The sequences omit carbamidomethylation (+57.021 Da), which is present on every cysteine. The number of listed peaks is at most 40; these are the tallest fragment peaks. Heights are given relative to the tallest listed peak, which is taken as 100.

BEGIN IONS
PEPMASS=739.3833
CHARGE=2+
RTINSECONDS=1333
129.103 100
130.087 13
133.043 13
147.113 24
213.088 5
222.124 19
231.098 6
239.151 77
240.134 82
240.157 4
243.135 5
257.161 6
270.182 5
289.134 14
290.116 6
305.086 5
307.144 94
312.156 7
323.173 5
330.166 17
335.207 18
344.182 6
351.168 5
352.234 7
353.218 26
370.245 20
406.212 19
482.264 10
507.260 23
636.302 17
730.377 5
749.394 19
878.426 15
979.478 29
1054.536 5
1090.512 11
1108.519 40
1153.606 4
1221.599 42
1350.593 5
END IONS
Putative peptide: QKIETELETVCK (high)
Mods: only the fixed ones | Elemental formula: C62H108N16O23S | Precursor mass error: +1.8 ppm | Matched intensity: 90% | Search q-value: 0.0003 | From protein: 14-3-3 domain-containing protein (SMACR_04577, A0A8S9A2I6) | Protein positions: 67-78 | Precursor neutral mass: 1476.752 Da | Order not shown by the fragments: Q1-K2, E6-L7
Fragment matches:
129.103,y1-H2O
130.087,y1-NH3
133.043,Imm-C(cam)
147.113,y1
213.088,internal ET-H2O
231.098,internal ET
239.151,b2-H2O
240.134,b2-NH3
243.135,internal IE
257.161,b2
289.134,y2-H2O
290.116,y2-NH3
307.144,y2
312.156,internal ETV-H2O
330.166,internal ETV
344.182,internal IET
352.234,b3-H2O
353.218,b3-NH3
370.245,b3
406.212,y3
482.264,b4-NH3
507.260,y4
636.302,y5
730.377,precursor-H2O++
878.426,y7
979.478,y8
1054.536,b9-H2O
1090.512,y9-H2O
1108.519,y9
1153.606,b10-H2O
1221.599,y10

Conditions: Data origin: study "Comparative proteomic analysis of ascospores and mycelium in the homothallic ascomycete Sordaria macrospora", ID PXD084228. The sample was prepared from Sordaria macrospora. Experimental condition: genotype: wild type; medium: SWG medium. Digestion of the proteins employed trypsin. Spectra were recorded on Q Exactive HF using HCD fragmentation.